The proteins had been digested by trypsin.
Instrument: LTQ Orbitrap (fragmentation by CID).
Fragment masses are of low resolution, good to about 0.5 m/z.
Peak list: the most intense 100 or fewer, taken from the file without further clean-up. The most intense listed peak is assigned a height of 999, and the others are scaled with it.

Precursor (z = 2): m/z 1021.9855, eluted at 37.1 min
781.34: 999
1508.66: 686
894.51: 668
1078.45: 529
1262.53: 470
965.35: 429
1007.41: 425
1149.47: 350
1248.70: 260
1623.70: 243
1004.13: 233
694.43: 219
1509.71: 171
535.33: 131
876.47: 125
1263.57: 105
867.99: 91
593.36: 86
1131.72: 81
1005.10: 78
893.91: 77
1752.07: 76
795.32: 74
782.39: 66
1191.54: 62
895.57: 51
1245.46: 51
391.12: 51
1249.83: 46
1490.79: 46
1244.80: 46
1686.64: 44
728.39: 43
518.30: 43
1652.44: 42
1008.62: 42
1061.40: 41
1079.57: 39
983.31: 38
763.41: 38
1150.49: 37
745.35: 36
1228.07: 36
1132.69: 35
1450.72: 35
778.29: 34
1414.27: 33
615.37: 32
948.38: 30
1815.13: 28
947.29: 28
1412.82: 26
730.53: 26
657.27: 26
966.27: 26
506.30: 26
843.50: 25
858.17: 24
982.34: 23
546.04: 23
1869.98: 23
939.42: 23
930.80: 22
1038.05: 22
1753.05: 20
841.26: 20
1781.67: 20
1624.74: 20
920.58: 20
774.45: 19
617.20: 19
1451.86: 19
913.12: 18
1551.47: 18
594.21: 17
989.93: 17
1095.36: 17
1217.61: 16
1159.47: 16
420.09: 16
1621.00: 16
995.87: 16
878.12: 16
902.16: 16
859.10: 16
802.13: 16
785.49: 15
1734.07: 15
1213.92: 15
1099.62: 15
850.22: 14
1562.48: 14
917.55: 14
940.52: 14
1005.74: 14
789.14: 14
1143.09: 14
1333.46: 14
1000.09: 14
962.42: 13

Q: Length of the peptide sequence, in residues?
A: Residues: 18.

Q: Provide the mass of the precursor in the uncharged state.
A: The value is 2041.956 Da, the product of (m/z − 1.00728) and 2.

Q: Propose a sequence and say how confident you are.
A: YQQDPYGLAIISTSDESR, firm

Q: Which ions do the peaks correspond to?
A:
ion	m/z
y3	391.12
y4	506.30
y5	593.36
y6	694.43
y7	781.34
y8	894.51
y9	1007.41
y10	1078.45
y11	1191.54
y12	1248.70
y14	1508.66
y15	1623.70
b4	535.33
b6	795.32
b8	965.35
b10	1149.47
b11	1262.53
b13	1450.72
b16	1781.67
y7-H2O	763.41
y10-NH3	1061.40
y14-H2O	1490.79
b4-NH3	518.30
b5-NH3	615.37
b6-NH3	778.29
b8-H2O	947.29
b8-NH3	948.38
b10-H2O	1131.72
b11-NH3	1245.46
y16++ or y8-H2O	876.47
y5 M+1	594.21
y7 M+1	782.39
y8 M+1	895.57
b8 M+1	966.27
y10 M+1	1079.57
b10-H2O M+1	1132.69
b10 M+1	1150.49
y12 M+1	1249.83
b11 M+1	1263.57
b13 M+1	1451.86
y14 M+1	1509.71
y15 M+1	1624.74

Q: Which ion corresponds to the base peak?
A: m/z 781.34 is due to y7, that is, the last 7 residues (STSDESR), charge 1+.